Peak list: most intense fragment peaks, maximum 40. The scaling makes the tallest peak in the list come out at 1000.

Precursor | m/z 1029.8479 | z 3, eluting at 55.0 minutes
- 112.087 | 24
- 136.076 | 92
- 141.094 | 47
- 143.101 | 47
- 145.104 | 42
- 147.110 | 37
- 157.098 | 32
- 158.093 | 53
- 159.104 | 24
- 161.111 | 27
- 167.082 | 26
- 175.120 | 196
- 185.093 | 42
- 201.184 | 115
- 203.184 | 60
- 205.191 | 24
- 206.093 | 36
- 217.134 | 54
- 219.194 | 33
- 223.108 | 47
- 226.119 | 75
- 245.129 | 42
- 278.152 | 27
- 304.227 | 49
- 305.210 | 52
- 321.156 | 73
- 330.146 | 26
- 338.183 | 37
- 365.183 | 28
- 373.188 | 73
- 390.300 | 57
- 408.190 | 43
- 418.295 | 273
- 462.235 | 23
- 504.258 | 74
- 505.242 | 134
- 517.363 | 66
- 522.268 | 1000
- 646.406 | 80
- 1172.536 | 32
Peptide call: (itraq8)-LVEVGTEREPEPQFPFQYDPSYR - probable
Monoisotopic mass: 3086.5292 Da | Mass error: -2.4 ppm | Explained intensity: 79% | Protein match: G-protein coupled receptor-associated sorting protein 1 (Gprasp1, Q920R4) | Observed mass: 3086.522 Da | Order not fixed by the main ion series: V4-F14, P15-D19, P20-S21
Assignments:
- 112.087 | 24 (imm R-NH3)
- 136.076 | 92 (imm Y)
- 141.094 | 47 (n/a)
- 143.101 | 47 (n/a)
- 145.104 | 42 (n/a)
- 147.110 | 37 (n/a)
- 157.098 | 32 (internal VG)
- 158.093 | 53 (y1-NH3)
- 159.104 | 24 (n/a)
- 161.111 | 27 (n/a)
- 167.082 | 26 (internal PS-H2O)
- 175.120 | 196 (y1)
- 185.093 | 42 (internal PS)
- 201.184 | 115 (n/a)
- 203.184 | 60 (n/a)
- 205.191 | 24 (n/a)
- 206.093 | 36 (n/a)
- 217.134 | 54 (internal FP-CO)
- 219.194 | 33 (n/a)
- 223.108 | 47 (n/a)
- 226.119 | 75 (internal PQ)
- 245.129 | 42 (internal FP)
- 278.152 | 27 (n/a)
- 304.227 | 49 (n/a)
- 305.210 | 52 (intact tag)
- 321.156 | 73 (y2-NH3)
- 330.146 | 26 (n/a)
- 338.183 | 37 (y2)
- 365.183 | 28 (n/a)
- 373.188 | 73 (internal PQF)
- 390.300 | 57 (a1)
- 408.190 | 43 (y3-NH3)
- 418.295 | 273 (b1)
- 462.235 | 23 (n/a)
- 504.258 | 74 (y4-H2O)
- 505.242 | 134 (y4-NH3)
- 517.363 | 66 (b2)
- 522.268 | 1000 (y4)
- 646.406 | 80 (b3)
- 1172.536 | 32 (y9)

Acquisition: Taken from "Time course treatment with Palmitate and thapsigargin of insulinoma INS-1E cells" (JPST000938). The sample is from Rattus rattus. The sample: material: INS-1E insulinoma cells; strain: INS-1E. Protein cleavage by trypsin. The spectra come from LTQ Orbitrap Velos, and fragmentation was by HCD.